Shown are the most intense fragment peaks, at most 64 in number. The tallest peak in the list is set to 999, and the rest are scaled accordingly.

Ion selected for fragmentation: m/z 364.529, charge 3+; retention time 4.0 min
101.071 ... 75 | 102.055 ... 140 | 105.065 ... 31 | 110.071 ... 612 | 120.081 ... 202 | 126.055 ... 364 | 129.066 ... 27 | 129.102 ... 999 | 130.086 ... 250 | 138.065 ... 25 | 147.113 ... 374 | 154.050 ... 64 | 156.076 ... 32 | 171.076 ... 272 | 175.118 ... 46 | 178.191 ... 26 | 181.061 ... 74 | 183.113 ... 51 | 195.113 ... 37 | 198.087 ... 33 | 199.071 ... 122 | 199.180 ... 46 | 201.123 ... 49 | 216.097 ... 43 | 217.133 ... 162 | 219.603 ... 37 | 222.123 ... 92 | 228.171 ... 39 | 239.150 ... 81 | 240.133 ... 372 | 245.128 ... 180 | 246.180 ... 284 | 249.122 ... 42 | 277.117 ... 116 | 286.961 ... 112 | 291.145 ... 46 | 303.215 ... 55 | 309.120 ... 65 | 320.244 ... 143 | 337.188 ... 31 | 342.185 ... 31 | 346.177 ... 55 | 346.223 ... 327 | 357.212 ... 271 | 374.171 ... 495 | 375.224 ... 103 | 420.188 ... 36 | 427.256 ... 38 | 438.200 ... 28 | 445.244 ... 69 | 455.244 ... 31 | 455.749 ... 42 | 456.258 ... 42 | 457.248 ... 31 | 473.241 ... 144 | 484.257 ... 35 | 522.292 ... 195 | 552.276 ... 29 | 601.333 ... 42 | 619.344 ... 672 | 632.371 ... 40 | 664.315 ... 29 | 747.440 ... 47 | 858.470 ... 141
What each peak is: y1 +K at 147.113 | y2 +V at 246.180 | y3 +E at 375.224 | y4 +F at 522.292 | y5 +P at 619.344 | y6 +K at 747.440 | y1-H2O at 129.102 | y1-NH3 at 130.086 | y2-H2O at 228.171 | y3-H2O at 357.212 | y5-H2O at 601.333 | y7-NH3 at 858.470 | b2-H2O at 199.071 | b5-H2O at 552.276 | a1 at 102.055 | int PFE at 374.171 | int PFEV at 473.241 | immonium Q at 101.071 | immonium F at 120.081
Likeliest peptide: ESQKPFEVK (confident)
Modified residues: none; Explained intensity: 52%; Neutral mass: 1090.565 Da

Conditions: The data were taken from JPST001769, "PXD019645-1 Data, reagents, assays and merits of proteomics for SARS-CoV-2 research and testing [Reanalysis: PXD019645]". Proteins were cut into peptides with trypsin. Spectra were acquired on Orbitrap Fusion Lumos.